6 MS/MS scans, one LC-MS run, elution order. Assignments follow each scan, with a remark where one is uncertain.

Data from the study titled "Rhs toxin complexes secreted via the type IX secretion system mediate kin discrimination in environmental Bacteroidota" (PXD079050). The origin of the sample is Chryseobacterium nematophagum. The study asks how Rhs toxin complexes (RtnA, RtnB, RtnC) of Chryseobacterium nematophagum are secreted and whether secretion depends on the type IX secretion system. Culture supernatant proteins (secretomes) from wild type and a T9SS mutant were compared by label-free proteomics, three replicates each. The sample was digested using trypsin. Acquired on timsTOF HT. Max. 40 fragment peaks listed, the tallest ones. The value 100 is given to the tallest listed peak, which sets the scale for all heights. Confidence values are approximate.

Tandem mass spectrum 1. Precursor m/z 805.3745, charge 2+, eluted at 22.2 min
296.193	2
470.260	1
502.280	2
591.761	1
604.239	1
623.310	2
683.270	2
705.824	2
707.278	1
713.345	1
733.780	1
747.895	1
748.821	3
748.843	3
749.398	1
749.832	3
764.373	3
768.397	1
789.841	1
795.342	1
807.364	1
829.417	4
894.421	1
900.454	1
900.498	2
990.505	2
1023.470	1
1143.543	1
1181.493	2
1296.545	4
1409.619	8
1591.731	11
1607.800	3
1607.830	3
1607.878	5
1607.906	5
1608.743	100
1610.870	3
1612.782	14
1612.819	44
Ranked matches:
* ISLNC[+57.0215]EESASN[+0.9840]KQ[+0.9840]K (prob. 25%)
* ISLN[+0.9840]C[+57.0215]EESASNKQ[+0.9840]K (prob. 5%)
The peaks do not settle the modification site.
Matched peaks under the best match:
296.193	2	b3-H2O
470.260	1	?
502.280	2	?
591.761	1	y10^2
604.239	1	?
623.310	2	?
683.270	2	?
705.824	2	?
707.278	1	?
713.345	1	?
733.780	1	?
747.895	1	?
748.821	3	y13^2
748.843	3	?
749.398	1	?
749.832	3	?
764.373	3	y7
768.397	1	?
789.841	1	?
795.342	1	?
807.364	1	?
829.417	4	?
894.421	1	?
900.454	1	?
900.498	2	?
990.505	2	?
1023.470	1	?
1143.543	1	?
1181.493	2	?
1296.545	4	y11
1409.619	8	y12
1591.731	11	?
1607.800	3	?
1607.830	3	?
1607.878	5	?
1607.906	5	?
1608.743	100	?
1610.870	3	?
1612.782	14	?
1612.819	44	?

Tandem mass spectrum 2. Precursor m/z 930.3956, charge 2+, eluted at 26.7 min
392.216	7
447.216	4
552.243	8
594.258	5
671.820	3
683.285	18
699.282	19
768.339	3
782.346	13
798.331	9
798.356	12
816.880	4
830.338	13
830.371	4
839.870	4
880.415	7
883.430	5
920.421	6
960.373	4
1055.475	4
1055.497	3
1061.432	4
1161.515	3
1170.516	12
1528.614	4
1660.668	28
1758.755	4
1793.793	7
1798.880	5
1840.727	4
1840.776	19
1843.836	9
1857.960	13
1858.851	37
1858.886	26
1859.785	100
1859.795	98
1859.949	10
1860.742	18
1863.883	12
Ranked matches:
* TVMN[+0.9840]DQDGTVVM[+15.9949]C[+57.0215]GSTK (prob. 50%)
* TVMNDQ[+0.9840]DGTVVM[+15.9949]C[+57.0215]GSTK (prob. 45%)
The peaks do not settle the modification site.
Matched peaks under the best match:
392.216	7	y4
447.216	4	?
552.243	8	y5
594.258	5	?
671.820	3	?
683.285	18	?
699.282	19	y6
768.339	3	?
782.346	13	?
798.331	9	?
798.356	12	y7
816.880	4	?
830.338	13	y15^2
830.371	4	?
839.870	4	?
880.415	7	?
883.430	5	?
920.421	6	?
960.373	4	?
1055.475	4	y10
1055.497	3	?
1061.432	4	?
1161.515	3	b11
1170.516	12	y11
1528.614	4	y14
1660.668	28	?
1758.755	4	y16
1793.793	7	?
1798.880	5	?
1840.727	4	?
1840.776	19	?
1843.836	9	?
1857.960	13	?
1858.851	37	?
1858.886	26	?
1859.785	100	precursor
1859.795	98	?
1859.949	10	?
1860.742	18	?
1863.883	12	?

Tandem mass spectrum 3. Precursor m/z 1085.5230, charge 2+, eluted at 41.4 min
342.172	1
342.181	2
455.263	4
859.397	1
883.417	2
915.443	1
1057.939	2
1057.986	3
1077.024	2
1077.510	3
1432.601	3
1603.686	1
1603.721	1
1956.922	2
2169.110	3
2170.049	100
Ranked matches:
* NVQIIGLSMDTDKNSYTN[+0.9840]R (prob. 45%)
* NVQIIGLSMDTDKN[+0.9840]SYTNR (prob. 40%)
The peaks do not settle the modification site.
Matched peaks under the best match:
342.172	1	?
342.181	2	b3
455.263	4	b4
859.397	1	?
883.417	2	y7
915.443	1	?
1057.939	2	?
1057.986	3	?
1077.024	2	precursor-NH3^2
1077.510	3	?
1432.601	3	y12
1603.686	1	?
1603.721	1	?
1956.922	2	y17
2169.110	3	?
2170.049	100	precursor

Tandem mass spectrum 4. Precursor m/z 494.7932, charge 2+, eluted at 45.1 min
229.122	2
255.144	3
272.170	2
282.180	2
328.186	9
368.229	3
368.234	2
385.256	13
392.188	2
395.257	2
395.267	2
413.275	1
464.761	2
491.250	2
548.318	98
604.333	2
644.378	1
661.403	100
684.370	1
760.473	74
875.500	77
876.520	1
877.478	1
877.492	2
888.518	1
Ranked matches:
* IDVPVLLGY (prob. 25%)
Matched peaks:
229.122	2	b2
255.144	3	?
272.170	2	?
282.180	2	?
328.186	9	?
368.229	3	?
368.234	2	?
385.256	13	?
392.188	2	?
395.257	2	?
395.267	2	?
413.275	1	?
464.761	2	?
491.250	2	?
548.318	98	?
604.333	2	?
644.378	1	?
661.403	100	y6
684.370	1	?
760.473	74	y7
875.500	77	y8
876.520	1	?
877.478	1	?
877.492	2	?
888.518	1	?

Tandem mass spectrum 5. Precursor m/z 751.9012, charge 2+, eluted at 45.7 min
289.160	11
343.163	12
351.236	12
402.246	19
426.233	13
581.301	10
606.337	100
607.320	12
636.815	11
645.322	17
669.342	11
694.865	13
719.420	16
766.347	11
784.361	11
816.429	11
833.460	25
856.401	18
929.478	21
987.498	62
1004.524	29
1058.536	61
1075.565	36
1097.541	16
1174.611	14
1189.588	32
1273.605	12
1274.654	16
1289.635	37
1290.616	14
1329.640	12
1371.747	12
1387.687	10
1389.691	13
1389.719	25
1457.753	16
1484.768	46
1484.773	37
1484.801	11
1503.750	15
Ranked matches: none found

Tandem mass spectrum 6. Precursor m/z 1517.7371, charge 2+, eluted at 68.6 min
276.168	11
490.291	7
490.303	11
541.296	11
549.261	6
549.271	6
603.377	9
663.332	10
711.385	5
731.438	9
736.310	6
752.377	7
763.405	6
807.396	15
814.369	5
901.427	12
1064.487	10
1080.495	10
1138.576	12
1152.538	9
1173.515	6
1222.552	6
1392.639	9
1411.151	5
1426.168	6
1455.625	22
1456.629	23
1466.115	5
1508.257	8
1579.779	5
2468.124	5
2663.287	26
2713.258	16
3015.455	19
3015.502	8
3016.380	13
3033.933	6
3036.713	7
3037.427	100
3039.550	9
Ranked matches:
* AIADGLSTGDYGTVAFAGEVEDYQLTITR via the M+1 peak (prob. 90%)
Matched peaks:
276.168	11	y2
490.291	7	?
490.303	11	y4
541.296	11	b6
549.261	6	?
549.271	6	?
603.377	9	y5
663.332	10	?
711.385	5	?
731.438	9	y6
736.310	6	?
752.377	7	?
763.405	6	?
807.396	15	?
814.369	5	?
901.427	12	b10
1064.487	10	b11
1080.495	10	?
1138.576	12	y9
1152.538	9	?
1173.515	6	?
1222.552	6	b13
1392.639	9	b15
1411.151	5	?
1426.168	6	?
1455.625	22	?
1456.629	23	?
1466.115	5	?
1508.257	8	precursor-H2O^2
1579.779	5	?
2468.124	5	?
2663.287	26	y25
2713.258	16	?
3015.455	19	?
3015.502	8	?
3016.380	13	?
3033.933	6	?
3036.713	7	?
3037.427	100	?
3039.550	9	?